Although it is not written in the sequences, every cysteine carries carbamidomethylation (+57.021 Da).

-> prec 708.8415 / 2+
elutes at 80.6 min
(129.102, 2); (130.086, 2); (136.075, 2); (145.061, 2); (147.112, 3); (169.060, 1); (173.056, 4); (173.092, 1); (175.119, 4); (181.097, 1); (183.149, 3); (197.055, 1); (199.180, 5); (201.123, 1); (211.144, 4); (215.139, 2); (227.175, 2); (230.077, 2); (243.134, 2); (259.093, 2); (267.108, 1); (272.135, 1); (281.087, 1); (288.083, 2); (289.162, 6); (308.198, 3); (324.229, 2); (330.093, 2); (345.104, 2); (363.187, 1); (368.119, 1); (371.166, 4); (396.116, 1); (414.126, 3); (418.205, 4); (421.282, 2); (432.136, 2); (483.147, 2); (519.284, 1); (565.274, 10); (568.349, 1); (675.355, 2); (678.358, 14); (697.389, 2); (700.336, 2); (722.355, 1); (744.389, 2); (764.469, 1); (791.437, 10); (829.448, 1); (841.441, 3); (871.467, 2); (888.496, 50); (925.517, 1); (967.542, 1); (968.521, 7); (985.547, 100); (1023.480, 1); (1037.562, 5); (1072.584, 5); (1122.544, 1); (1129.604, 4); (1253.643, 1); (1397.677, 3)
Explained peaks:
* 175.119 = y1 +R
* 289.162 = y2 +N
* 418.205 = y3 +E
* 565.274 = y4 +F
* 678.358 = y5 +L
* 791.437 = y6 +L
* 888.496 = y7 +P
* 985.547 = y8 +P
* 1072.584 = y9 +S
* 1129.604 = y10 +G
* 173.056 = b2 +DG
* 288.083 = b3 +D
* 345.104 = b4 +G
* 432.136 = b5 +S
* 272.135 = y2-NH3
* 871.467 = y7-NH3
* 967.542 = y8-H2O
* 968.521 = y8-NH3
* 414.126 = b5-H2O
* 145.061 = a2
* 700.336 = precursor-NH3²⁺
* 183.149 = int PL-CO
* 199.180 = int LL-CO
* 211.144 = int PL
* 227.175 = int LL
* 230.077 = int GDG
* 308.198 = int PPL
* 324.229 = int PLL
* 421.282 = int PPLL
* 568.349 = int PPLLF
* 697.389 = int PPLLFE
Top candidate: DGDGSPPLLFENR, probability 99%
Modified residues: none | Matched intensity: 81% | Backbone bonds with an ion: 11 of 12 | Measured neutral mass: 1415.668 Da

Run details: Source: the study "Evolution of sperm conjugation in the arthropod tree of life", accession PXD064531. Recorded for this sample: organism: Cuerna striata; material: spermatostyles (pooled from several males); extract: SDS-PAGE gel slice, in-gel tryptic digest; fraction: gel slice 2. The digestion used trypsin. For these measurements the instrument was Orbitrap Fusion Lumos.